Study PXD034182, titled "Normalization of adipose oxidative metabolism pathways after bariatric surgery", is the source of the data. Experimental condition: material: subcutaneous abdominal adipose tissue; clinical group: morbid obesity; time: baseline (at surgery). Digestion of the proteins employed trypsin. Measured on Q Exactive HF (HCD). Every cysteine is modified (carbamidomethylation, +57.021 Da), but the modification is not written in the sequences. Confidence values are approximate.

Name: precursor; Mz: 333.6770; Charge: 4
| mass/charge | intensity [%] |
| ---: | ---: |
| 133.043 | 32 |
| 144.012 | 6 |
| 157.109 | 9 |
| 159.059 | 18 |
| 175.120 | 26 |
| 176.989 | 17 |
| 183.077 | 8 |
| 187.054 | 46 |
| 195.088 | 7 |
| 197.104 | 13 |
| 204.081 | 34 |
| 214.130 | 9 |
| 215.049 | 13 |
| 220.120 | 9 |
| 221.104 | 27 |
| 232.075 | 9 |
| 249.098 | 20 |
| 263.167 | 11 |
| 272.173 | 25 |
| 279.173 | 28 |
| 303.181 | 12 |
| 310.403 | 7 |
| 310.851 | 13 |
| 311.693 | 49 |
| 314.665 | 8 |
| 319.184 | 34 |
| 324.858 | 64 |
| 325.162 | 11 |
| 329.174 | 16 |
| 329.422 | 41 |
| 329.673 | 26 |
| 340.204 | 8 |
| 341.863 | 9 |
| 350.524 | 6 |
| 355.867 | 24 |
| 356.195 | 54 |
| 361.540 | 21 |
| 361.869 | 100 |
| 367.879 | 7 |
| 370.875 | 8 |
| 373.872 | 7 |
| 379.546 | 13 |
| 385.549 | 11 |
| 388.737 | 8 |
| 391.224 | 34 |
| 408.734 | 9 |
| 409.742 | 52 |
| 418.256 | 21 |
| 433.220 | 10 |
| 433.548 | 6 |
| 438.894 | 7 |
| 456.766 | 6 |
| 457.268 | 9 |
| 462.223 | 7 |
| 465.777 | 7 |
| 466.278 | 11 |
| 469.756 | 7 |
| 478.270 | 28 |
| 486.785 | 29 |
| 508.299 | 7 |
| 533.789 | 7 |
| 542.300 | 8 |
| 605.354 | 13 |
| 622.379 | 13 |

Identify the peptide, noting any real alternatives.
CAQHGRPPRPR (0.99)

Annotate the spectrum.
133.04 = a1 | 157.11 = y1-H2O | 175.12 = y1 | 195.09 = internal HG | 204.08 = a2 | 214.13 = internal GR | 232.08 = b2 | 249.10 = b4^2+ | 263.17 = y4^2+ | 272.17 = y2 | 279.17 = y7^3+ | 303.18 = y5-NH3^2+ | 311.69 = y5^2+ | 324.86 = y8^3+ | 329.17 = precursor-H2O^4+ | 329.42 = precursor-NH3^4+ | 329.67 = precursor-NH3^4+ iso1 | 391.22 = y10^3+ | 409.74 = y7-NH3^2+ | 418.26 = y7^2+ | 478.27 = y8-NH3^2+ | 486.79 = y8^2+ | 508.30 = y4-NH3 | 542.30 = y9-NH3^2+ | 605.35 = y5-NH3 | 622.38 = y5

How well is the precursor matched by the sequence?
By calculation the m/z is 333.6770, which means an error of 0.0 ppm.

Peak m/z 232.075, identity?
Peak m/z 232.075 -> b2: the first 2 residues (CA), charge 1+.

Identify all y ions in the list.
y1, y2, y4, y5, y7, y8 and y10.